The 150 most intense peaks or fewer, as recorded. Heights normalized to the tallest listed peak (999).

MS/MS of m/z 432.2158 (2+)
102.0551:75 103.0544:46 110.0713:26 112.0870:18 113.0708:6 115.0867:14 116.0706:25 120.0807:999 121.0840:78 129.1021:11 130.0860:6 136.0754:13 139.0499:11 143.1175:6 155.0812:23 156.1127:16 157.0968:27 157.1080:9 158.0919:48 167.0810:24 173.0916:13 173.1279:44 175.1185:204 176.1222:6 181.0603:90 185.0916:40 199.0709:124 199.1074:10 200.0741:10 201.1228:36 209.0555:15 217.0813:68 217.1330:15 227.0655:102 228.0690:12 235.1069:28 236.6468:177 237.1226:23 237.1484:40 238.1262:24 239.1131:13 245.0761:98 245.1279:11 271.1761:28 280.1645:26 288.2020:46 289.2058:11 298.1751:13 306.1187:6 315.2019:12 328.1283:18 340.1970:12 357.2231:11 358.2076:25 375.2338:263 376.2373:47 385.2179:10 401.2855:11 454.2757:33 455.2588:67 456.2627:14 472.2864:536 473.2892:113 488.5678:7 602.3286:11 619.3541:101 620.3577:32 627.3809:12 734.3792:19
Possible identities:
- EDFPSLR | confident, 99%
Modifications: none; Explained intensity: 85%; Bond coverage: 6 of 6; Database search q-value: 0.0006; Measured neutral mass: 862.417 Da; Order taken from the database: none
Marked peaks:
m/z 102.0551: a1
m/z 112.0870: immonium R-NH3
m/z 120.0807: immonium F
m/z 121.0840: immonium F 13C
m/z 157.0968: internal-PS-CO
m/z 157.1080: y1-H2O
m/z 158.0919: y1-NH3
m/z 167.0810: internal-PS-H2O
m/z 173.1279: internal-SL-CO
m/z 175.1185: y1
m/z 176.1222: y1 13C
m/z 185.0916: internal-PS
m/z 201.1228: internal-SL
m/z 217.0813: a2
m/z 217.1330: internal-FP-CO
m/z 227.0655: b2-H2O
m/z 228.0690: b2-H2O 13C
m/z 236.6468: y4++
m/z 237.1484: y4++ 13C
m/z 245.0761: b2
m/z 245.1279: internal-FP
m/z 271.1761: y2-NH3
m/z 280.1645: internal-PSL-H2O
m/z 288.2020: y2
m/z 289.2058: y2 13C
m/z 298.1751: internal-PSL
m/z 357.2231: y3-H2O
m/z 358.2076: y3-NH3
m/z 375.2338: y3
m/z 376.2373: y3 13C
m/z 454.2757: y4-H2O
m/z 455.2588: y4-NH3
m/z 456.2627: y4-NH3 13C
m/z 472.2864: y4
m/z 473.2892: y4 13C
m/z 602.3286: y5-NH3
m/z 619.3541: y5
m/z 620.3577: y5 13C
m/z 734.3792: y6

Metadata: The analysed material came from Rattus norvegicus. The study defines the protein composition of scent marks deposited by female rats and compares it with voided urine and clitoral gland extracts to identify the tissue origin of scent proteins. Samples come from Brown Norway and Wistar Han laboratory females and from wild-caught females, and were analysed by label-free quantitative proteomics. Experimental condition: method: nanoLC-MS/MS, data-dependent acquisition, label-free. Digestion was done with trypsin.